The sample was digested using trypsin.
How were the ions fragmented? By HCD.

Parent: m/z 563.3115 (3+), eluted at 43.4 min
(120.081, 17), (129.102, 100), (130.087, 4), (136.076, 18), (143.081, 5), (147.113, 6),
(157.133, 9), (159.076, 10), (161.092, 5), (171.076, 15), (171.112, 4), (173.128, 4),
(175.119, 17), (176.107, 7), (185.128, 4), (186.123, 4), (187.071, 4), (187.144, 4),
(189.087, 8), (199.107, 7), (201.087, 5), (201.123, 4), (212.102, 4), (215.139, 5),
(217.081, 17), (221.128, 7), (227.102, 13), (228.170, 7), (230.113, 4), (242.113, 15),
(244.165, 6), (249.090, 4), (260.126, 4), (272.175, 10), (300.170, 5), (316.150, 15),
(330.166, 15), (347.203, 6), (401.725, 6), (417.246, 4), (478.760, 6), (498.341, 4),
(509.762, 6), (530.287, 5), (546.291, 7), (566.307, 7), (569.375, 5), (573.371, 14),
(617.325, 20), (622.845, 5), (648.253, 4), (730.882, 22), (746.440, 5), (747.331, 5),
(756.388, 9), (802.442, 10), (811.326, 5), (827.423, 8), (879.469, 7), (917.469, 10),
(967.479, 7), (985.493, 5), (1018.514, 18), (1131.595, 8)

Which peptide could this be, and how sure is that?
VKSEILTDGKAEIER - 0.99

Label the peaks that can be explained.
mz,ion
175.119,y1
228.170,b2
330.166,internal SEI
401.725,y7++
417.246,y3
509.762,y9++
530.287,y14+++
546.291,y4
566.307,y10++
617.325,y5
622.845,y11++
730.882,y13++
802.442,y7
917.469,y8
1018.514,y9
1131.595,y10